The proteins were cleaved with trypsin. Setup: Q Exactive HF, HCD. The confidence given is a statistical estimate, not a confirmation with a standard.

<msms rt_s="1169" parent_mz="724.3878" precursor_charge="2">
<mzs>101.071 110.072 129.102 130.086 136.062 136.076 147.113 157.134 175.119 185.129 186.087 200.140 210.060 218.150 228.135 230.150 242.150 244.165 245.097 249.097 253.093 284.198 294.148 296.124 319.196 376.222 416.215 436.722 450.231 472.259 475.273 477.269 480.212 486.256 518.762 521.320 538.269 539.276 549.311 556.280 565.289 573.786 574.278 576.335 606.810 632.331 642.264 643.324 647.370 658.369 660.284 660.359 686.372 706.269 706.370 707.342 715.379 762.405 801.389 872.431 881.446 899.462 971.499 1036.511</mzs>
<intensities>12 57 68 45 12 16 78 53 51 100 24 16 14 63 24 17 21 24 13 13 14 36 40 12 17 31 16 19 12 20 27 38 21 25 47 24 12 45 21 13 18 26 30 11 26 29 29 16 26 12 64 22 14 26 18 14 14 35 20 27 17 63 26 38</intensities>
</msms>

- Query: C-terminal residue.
  The residue is lysine (K).

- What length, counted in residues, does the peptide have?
  The peptide is 14 residues long.

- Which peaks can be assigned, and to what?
  185.129: b2, 147.113: y1, 129.102: y1-H2O, 218.150: y2, 899.462: y9, 110.072: imm. H, 157.134: a2, 518.762: y10++, 130.086: y1-NH3, 1036.511: y10, 477.269: y5, 284.198: b3, 762.405: y8, 376.222: y4, 574.278: y11-NH3++, 632.331: y12++, 872.431: b8, 573.786: y11-H2O++, 606.810: b12-H2O++, 647.370: y7, 971.499: b9, 486.256: b9++, 228.135: internal VQ, 521.320: a5, 549.311: b5, 801.389: b7, 436.722: b8++, 565.289: b11++, 319.196: y3, 881.446: y9-H2O, 200.140: y2-H2O, 253.093: internal HD, 686.372: b6, 715.379: precursor-H2O++, 556.280: b11-H2O++, 450.231: y9++, 101.071: imm. Q, 576.335: y6

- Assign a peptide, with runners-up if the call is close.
  ALVQHHDAVTGTAK (confidence 99%)

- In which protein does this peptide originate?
  Alpha-mannosidase (aman-1, Q20829, Caenorhabditis elegans), residues 407 to 420.